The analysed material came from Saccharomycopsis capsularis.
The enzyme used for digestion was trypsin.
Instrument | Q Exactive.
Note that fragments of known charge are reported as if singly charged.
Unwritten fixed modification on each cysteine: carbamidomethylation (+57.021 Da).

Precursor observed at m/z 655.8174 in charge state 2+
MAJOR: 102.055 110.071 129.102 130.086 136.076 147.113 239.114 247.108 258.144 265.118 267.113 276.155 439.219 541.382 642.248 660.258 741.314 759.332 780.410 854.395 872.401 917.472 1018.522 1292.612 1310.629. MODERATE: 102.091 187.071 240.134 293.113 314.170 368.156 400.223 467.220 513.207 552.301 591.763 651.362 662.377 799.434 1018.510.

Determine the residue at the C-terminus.
The residue is lysine (K).

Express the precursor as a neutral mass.
The calculation (m/z − 1.00728) × 2 returns 1309.620 Da.

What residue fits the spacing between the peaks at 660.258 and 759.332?
gap=99.074; residue=valine (V); residue mass=99.068

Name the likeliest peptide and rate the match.
* EYTHEVLYEK 0.99

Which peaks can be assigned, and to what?
a(1)+ = 102.055 | imm H = 110.071 | y(1)-H2O+ = 129.102 | y(1)-NH3+ = 130.086 | imm Y = 136.076 | y(1)+ = 147.113 | int(TH) = 239.114 | y(2)-H2O+ = 258.144 | a(2)+ = 265.118 | y(2)+ = 276.155 | b(2)+ = 293.113 | int(THE) = 368.156 | y(3)+ = 439.219 | b(4)-H2O+ = 513.207 | y(4)+ = 552.301 | b(5)-H2O+ = 642.248 | y(5)+ = 651.362 | b(5)+ = 660.258 | b(6)-H2O+ = 741.314 | b(6)+ = 759.332 | y(6)+ = 780.410 | b(7)-H2O+ = 854.395 | b(7)+ = 872.401 | y(7)+ = 917.472 | y(8)+ = 1018.522 | p+ = 1310.629

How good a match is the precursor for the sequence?
The calculated m/z is 655.8168, so the error is +0.9 ppm.

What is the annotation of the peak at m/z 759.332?
Peak at m/z 759.332, assigned b(6)+: the first 6 residues (EYTHEV), charge 1+.